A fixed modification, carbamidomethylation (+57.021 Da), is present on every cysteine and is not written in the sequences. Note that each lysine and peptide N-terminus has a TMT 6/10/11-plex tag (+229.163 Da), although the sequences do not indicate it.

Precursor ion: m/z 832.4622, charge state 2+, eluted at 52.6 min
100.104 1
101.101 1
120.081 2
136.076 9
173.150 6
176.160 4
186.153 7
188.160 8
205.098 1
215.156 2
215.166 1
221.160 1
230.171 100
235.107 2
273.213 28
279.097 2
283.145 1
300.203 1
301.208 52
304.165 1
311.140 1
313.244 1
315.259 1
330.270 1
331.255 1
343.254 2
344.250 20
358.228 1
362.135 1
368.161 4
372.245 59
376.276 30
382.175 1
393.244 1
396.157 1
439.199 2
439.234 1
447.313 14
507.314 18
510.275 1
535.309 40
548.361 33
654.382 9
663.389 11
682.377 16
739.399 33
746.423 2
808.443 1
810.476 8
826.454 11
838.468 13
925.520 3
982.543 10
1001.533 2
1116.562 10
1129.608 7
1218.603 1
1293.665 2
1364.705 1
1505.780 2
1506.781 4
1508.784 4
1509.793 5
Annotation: 376.276 y1 +K, 447.313 y2 +A, 548.361 y3 +T, 663.389 y4 +D, 826.454 y5 +Y, 925.520 y6 +V, 982.543 y7 +G, 1129.608 y8 +F, 301.208 b1 +A, 372.245 b2 +A, 535.309 b3 +Y, 682.377 b4 +F, 739.399 b5 +G, 838.468 b6 +V, 1001.533 b7 +Y, 1116.562 b8 +D, 808.443 y5-H2O, 273.213 a1, 344.250 a2, 507.314 a3, 654.382 a4, 810.476 a6, 205.098 internal-FG, 235.107 internal-AY, 279.097 internal-YD, 283.145 internal-YF-CO, 304.165 internal-FGV, 311.140 internal-YF, 368.161 internal-YFG, 382.175 internal-AYF, 439.199 internal-AYFG, 120.081 immonium F, 136.076 immonium Y, 230.171 cleaved tag
Likeliest peptide: AAYFGVYDTAK
Certainty: 99%
Matched intensity: 90% | Taxon: Mus musculus

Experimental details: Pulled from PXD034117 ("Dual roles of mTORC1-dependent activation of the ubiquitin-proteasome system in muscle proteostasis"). The analysed material came from Mus musculus. Experimental condition: material: skeletal muscle. Peptides were generated by digestion with trypsin. Spectrometer: Q Exactive HF.